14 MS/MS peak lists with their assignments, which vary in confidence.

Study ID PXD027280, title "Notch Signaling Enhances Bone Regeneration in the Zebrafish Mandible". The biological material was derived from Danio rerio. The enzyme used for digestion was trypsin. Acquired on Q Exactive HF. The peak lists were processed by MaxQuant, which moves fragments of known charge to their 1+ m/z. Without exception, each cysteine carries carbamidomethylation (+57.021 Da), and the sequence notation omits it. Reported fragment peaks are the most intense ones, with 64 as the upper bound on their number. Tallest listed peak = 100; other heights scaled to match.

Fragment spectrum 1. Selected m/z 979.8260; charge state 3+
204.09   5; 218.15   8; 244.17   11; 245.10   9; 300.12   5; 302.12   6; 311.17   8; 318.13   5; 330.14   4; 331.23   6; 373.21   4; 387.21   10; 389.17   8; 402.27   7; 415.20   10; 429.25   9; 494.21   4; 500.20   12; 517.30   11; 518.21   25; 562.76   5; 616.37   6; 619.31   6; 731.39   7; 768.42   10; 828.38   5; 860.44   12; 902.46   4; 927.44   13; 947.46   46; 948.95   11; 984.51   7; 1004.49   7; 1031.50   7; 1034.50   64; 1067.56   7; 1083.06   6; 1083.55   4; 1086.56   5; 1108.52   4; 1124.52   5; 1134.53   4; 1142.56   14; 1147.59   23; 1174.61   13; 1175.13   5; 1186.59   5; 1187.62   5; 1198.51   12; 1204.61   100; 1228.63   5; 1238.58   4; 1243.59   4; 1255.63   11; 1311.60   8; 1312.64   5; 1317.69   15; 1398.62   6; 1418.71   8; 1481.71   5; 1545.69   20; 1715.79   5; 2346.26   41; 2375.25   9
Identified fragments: [(218.15, "y2"), (300.12, "b3-H2O"), (311.17, "int(PVN)"), (318.13, "b3"), (331.23, "y3"), (373.21, "int(TTLG)"), (389.17, "b4"), (402.27, "y4"), (500.20, "b5-H2O"), (517.30, "y5"), (518.21, "b5"), (616.37, "y6"), (731.39, "y7"), (828.38, "b8"), (860.44, "y8"), (927.44, "b9"), (947.46, "y9"), (1034.50, "y10"), (1124.52, "b11-H2O"), (1147.59, "y11"), (1186.59, "y12-H2O"), (1204.61, "y12"), (1238.58, "b12-NH3"), (1255.63, "b12"), (1317.69, "y13"), (1418.71, "b13")]
Best candidate: TSEAEPVNVQSLYTTLGLSSEDVDALAK
Confidence: 99%
Molecular formula: C126H205N31O49
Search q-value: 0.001
Neutral mass: 2936.456 Da
Order taken from the database: T1-E3, P6-N8, Q10-L12, A27-K28

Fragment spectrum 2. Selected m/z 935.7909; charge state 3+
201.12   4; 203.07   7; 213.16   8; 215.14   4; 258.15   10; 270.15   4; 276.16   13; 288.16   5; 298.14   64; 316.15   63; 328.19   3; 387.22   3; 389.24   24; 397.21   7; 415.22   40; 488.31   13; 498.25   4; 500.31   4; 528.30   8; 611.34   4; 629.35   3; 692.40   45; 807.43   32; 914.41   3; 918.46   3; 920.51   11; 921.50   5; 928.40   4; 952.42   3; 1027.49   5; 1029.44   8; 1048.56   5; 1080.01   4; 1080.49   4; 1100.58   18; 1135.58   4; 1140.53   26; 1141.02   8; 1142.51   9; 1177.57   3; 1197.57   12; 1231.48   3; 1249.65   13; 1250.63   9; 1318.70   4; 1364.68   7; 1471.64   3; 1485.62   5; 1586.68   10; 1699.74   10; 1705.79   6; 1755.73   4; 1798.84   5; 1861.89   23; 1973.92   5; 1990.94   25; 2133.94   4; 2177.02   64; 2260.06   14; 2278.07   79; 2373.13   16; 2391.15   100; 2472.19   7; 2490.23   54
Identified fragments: [(201.12, "int(SI)"), (203.07, "b2"), (213.16, "int(IV)"), (215.14, "int(LT)"), (258.15, "y2-H2O"), (276.16, "y2"), (288.16, "a3"), (298.14, "b3-H2O"), (316.15, "b3"), (387.22, "a4"), (389.24, "y3"), (397.21, "b4-H2O"), (415.22, "b4"), (488.31, "y4"), (500.31, "a5"), (528.30, "b5"), (611.34, "b6-H2O"), (629.35, "b6"), (692.40, "y6"), (807.43, "y7"), (920.51, "y8"), (1080.01, "y19-H2O^2"), (1080.49, "y19-NH3^2"), (1100.58, "b9"), (1249.65, "y12"), (1364.68, "y13"), (1705.79, "y16"), (1861.89, "y17"), (1973.92, "y18-NH3"), (1990.94, "y18"), (2177.02, "y19"), (2260.06, "y20-H2O"), (2278.07, "y20"), (2373.13, "y21-H2O"), (2391.15, "y21"), (2472.19, "y22-H2O"), (2490.23, "y22")]
Best candidate: DSIVLTWERPEDDGGSQIDGFVLEK
Confidence: 99%
Molecular formula: C123H189N31O44
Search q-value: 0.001
Neutral mass: 2804.351 Da
Order taken from the database: D1-S2, P10-D12, G14-Q17, G20-F21, E24-K25

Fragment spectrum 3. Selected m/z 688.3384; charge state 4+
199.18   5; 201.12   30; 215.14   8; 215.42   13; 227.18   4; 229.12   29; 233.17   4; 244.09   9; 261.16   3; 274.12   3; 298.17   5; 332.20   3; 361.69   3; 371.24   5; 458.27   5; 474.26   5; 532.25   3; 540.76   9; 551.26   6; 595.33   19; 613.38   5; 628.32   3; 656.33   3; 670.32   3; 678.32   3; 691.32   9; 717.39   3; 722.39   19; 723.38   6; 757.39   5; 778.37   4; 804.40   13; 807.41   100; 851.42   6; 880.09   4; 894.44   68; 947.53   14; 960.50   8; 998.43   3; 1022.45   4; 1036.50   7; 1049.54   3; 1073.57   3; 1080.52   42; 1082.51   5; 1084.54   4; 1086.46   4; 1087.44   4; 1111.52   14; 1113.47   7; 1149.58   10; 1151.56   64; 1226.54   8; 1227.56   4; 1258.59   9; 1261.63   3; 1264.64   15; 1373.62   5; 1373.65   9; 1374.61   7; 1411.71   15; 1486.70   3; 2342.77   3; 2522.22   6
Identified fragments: [(201.12, "a2"), (229.12, "b2"), (233.17, "int(IF-CO)"), (261.16, "int(IF)"), (274.12, "int(WS)"), (298.17, "y5^2"), (332.20, "int(FIA)"), (371.24, "y3"), (458.27, "y4"), (532.25, "y9-NH3^2"), (540.76, "y9^2"), (595.33, "y5"), (670.32, "b12^2"), (807.41, "y7"), (894.44, "y8"), (1022.45, "b10-H2O"), (1080.52, "y9"), (1151.56, "y10"), (1226.54, "b11"), (1261.63, "y22^2"), (1264.64, "y11"), (1411.71, "y12"), (1486.70, "b13"), (2522.22, "y22")]
Best candidate: LDSSNSLGHEWIFIAWSPDHSPVR
Confidence: 90%
Molecular formula: C125H180N34O37
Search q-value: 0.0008
Neutral mass: 2749.324 Da
Order taken from the database: L1-D2, S3-W11, P18-D19, P22-R24

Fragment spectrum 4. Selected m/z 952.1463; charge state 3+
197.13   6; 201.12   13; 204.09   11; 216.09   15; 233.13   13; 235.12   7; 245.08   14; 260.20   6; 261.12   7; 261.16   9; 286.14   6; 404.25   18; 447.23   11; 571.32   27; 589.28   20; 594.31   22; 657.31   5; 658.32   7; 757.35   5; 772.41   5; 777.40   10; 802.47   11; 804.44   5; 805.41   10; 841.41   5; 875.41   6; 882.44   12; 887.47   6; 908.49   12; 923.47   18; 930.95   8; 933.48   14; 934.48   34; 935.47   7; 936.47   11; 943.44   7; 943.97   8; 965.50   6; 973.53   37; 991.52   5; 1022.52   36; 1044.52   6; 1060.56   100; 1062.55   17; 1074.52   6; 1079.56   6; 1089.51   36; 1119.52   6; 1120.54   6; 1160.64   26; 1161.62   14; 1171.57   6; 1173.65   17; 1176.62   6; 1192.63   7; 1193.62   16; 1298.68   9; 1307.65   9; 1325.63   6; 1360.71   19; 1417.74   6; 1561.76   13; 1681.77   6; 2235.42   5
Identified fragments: none
Best candidate: unassigned
Neutral mass: 2853.417 Da

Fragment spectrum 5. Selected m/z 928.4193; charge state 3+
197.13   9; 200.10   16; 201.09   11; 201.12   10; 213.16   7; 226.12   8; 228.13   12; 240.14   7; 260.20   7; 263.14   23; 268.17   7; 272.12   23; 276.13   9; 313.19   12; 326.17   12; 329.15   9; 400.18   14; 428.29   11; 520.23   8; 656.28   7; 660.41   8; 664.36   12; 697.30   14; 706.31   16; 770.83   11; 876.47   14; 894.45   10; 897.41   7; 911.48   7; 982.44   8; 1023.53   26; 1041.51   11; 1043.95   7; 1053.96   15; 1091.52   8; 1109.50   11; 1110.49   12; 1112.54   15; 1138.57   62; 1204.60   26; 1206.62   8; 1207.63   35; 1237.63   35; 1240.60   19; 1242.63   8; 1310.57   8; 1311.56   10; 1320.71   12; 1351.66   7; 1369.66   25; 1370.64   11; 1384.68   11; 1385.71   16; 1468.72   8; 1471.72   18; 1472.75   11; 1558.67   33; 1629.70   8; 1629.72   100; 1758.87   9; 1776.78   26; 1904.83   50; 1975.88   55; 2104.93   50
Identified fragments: none
Best candidate: not identified
Neutral mass: 2782.236 Da

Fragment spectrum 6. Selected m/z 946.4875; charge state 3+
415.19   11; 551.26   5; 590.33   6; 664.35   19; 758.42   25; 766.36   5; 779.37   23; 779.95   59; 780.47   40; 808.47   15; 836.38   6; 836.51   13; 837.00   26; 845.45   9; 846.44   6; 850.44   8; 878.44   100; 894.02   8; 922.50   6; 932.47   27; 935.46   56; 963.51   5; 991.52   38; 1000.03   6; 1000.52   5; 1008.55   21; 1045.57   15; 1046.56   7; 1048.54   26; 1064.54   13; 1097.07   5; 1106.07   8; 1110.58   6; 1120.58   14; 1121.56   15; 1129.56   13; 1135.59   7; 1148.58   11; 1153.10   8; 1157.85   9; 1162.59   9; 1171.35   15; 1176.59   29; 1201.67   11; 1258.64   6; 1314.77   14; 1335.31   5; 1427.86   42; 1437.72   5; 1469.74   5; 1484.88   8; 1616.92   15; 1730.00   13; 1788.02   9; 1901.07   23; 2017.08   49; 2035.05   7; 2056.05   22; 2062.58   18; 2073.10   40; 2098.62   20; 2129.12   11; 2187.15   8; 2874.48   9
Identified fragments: none
Best candidate: no peptide assigned
Neutral mass: 2836.441 Da

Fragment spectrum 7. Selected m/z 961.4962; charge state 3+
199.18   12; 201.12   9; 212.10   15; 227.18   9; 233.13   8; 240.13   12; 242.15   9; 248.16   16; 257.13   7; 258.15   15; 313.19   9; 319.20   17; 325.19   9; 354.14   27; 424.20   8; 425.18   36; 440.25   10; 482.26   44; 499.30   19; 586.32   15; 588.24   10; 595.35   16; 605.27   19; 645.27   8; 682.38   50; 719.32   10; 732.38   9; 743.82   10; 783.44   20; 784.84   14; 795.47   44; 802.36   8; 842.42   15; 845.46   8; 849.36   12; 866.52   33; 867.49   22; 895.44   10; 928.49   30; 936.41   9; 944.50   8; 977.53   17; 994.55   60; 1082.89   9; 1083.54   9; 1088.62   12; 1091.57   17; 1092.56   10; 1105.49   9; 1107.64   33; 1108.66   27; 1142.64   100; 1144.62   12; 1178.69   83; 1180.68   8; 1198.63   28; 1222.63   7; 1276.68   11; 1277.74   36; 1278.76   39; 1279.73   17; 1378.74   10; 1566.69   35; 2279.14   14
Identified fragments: none
Best candidate: no reliable match
Neutral mass: 2881.467 Da

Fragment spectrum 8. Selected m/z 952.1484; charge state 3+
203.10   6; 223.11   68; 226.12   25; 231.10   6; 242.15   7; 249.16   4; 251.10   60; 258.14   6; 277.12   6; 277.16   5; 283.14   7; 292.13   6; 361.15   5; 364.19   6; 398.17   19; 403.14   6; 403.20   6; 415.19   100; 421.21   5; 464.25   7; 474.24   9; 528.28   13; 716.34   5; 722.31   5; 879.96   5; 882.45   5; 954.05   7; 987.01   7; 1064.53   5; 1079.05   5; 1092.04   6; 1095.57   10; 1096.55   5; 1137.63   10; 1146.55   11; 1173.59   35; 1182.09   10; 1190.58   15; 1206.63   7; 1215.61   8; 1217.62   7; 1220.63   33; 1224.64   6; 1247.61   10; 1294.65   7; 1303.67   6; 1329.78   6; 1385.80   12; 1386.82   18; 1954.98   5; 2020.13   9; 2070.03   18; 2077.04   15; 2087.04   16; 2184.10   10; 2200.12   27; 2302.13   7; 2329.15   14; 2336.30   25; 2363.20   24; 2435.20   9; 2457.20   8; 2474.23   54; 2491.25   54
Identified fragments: none
Best candidate: not identified
Neutral mass: 2853.423 Da

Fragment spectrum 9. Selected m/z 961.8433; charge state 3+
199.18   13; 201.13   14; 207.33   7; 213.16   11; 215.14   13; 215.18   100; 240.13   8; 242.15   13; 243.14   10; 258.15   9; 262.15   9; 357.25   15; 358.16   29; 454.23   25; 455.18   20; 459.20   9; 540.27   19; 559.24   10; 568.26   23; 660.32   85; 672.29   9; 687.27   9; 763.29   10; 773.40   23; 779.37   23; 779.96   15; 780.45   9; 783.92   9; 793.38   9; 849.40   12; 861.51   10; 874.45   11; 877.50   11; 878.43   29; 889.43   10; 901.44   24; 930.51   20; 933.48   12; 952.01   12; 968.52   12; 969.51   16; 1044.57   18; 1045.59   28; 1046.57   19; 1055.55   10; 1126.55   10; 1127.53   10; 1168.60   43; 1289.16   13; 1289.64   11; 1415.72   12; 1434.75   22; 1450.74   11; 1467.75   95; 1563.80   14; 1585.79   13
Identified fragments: none
Best candidate: none found
Neutral mass: 2882.508 Da

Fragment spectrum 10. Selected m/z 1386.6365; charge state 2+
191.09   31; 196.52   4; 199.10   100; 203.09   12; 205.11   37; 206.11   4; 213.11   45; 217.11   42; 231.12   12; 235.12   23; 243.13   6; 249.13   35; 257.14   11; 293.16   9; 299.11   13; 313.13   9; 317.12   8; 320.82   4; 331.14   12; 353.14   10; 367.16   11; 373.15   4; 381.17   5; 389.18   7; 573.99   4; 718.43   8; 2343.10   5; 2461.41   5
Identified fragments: none
Best candidate: no confident match
Neutral mass: 2771.258 Da

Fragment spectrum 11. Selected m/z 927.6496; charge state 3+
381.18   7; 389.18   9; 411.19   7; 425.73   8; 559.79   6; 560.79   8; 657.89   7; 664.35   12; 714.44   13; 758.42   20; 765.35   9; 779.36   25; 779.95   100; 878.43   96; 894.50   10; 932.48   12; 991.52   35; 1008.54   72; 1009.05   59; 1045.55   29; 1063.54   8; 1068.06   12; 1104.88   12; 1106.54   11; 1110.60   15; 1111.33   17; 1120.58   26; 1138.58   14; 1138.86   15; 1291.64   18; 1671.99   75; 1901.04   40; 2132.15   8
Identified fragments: none
Best candidate: no reliable match
Neutral mass: 2779.927 Da

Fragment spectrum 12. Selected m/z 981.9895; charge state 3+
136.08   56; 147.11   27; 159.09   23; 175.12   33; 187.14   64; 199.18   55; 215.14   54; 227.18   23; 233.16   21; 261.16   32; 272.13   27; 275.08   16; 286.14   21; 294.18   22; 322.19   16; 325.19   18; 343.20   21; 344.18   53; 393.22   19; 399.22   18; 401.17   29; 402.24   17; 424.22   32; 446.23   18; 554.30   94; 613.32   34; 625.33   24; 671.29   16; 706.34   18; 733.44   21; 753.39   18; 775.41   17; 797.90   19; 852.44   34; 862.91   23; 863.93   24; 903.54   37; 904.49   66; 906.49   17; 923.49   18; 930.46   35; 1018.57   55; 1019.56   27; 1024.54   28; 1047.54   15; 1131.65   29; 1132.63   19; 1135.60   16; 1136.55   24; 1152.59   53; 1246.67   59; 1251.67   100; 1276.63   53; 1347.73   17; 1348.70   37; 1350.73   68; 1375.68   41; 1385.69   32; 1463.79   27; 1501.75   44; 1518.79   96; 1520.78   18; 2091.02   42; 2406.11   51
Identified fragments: none
Best candidate: not identified
Neutral mass: 2942.947 Da

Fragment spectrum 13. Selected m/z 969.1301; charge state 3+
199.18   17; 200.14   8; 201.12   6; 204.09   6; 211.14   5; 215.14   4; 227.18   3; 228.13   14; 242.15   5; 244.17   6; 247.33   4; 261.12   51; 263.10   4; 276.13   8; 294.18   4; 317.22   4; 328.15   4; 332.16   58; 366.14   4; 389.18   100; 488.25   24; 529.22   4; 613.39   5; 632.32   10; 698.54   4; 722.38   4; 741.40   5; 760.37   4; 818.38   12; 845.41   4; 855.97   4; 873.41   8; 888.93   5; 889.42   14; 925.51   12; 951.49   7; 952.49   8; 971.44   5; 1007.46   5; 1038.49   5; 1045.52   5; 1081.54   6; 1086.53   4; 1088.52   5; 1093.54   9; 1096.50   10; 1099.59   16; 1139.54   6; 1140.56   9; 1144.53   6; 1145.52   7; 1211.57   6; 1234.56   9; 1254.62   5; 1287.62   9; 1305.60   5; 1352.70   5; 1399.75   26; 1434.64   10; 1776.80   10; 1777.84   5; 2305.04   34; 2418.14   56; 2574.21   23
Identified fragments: none
Best candidate: unknown
Neutral mass: 2904.368 Da

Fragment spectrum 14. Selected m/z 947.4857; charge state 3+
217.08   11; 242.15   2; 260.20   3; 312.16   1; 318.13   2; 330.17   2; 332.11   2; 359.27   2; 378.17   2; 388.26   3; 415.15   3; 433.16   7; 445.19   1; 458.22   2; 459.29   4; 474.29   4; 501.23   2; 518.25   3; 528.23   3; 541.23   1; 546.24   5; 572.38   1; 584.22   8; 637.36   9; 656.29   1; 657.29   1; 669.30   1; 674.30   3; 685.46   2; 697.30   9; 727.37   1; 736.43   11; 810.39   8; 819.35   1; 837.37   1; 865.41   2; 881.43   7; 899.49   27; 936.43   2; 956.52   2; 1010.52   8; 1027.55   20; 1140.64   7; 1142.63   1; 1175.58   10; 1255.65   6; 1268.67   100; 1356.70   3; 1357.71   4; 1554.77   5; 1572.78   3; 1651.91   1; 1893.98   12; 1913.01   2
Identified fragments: none
Best candidate: unidentified
Neutral mass: 2839.435 Da